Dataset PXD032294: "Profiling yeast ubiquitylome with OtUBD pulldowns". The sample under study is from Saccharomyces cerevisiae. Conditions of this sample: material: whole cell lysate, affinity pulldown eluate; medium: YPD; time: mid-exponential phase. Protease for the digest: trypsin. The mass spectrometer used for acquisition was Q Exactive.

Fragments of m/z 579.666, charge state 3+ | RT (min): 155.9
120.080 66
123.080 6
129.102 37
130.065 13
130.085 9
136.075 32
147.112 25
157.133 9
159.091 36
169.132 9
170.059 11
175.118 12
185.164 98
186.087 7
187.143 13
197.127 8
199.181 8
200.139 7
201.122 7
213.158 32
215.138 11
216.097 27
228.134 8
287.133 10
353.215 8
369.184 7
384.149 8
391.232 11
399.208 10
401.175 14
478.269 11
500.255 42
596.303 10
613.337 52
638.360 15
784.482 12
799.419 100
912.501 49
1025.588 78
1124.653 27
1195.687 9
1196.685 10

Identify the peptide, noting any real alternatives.
VLNTNAVLLWITHSR (confidence 99%)

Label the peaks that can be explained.
175.118 y1 +R; 399.208 y3 +HS; 500.255 y4 +T; 799.419 y6 +WI; 912.501 y7 +L; 1025.588 y8 +L; 1195.687 y10 +AV; 213.158 b2 +VL; 1124.653 b10; 596.303 b6-NH3; 185.164 a2; 186.087 internal NA; 187.143 internal IT-CO; 197.127 internal IT-H2O; 200.139 internal LN-CO; 215.138 internal IT; 216.097 internal NT; 228.134 internal LN; 287.133 internal TNA; 401.175 internal NTNA; 159.091 W immonium; 1196.685 y10 isotope

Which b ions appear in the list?
b2 and b10.

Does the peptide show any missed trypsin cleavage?
Missed sites: 0.

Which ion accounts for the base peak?
It is y6 at m/z 799.419: the last 6 residues (WITHSR), charge 1+.